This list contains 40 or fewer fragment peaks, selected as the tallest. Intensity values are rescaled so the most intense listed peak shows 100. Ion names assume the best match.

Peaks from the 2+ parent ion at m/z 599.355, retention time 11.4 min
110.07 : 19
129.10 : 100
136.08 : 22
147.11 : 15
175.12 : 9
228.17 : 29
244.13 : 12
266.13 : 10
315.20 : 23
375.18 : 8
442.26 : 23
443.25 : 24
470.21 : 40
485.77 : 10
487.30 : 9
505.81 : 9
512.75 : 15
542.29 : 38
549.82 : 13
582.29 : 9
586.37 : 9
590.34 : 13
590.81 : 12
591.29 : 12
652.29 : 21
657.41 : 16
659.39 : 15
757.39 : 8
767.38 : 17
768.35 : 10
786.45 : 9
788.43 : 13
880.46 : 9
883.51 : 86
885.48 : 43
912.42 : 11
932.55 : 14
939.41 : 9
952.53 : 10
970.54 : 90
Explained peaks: [(175.12, "y1"), (228.17, "b2"), (315.20, "b3"), (442.26, "y8++"), (485.77, "y9++"), (487.30, "y4"), (549.82, "y10++"), (586.37, "y5"), (657.41, "y6"), (786.45, "y7"), (883.51, "y8"), (952.53, "y9-H2O"), (970.54, "y9")]
First choice: VKSPEAVAQLR (0.99)
Modified residues: none
Monoisotopic mass: 1196.6877 Da
Matched intensity: 39%
Backbone bonds with an ion: 8 of 10
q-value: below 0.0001
Source protein: Methionyl-tRNA formyltransferase (fmt, A0A8S0X0T5)
Location: 65-75
Protein's organism: Acididesulfobacillus acetoxydans
Neutral mass: 1196.695 Da
Order taken from the database: A8-L10
Likely co-fragmented peptide: TGDKYSPYPEEINRK (3+), giving y1 147.11, b6 652.29, y5 659.39, y6 788.43, y7 885.48, b8 912.42

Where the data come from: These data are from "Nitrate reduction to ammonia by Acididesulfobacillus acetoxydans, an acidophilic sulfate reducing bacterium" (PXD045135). The specimen is from Acididesulfobacillus acetoxydans. Sample details: strain: DSM 29876; material: cells; medium: anoxic basal medium with glycerol and yeast extract; time: mid-exponential phase; treatment: nitrate as electron acceptor (20 mM nitrate). Proteolysis was carried out with trypsin. Tandem mass spectra were obtained on Orbitrap Exploris 480 by means of HCD fragmentation.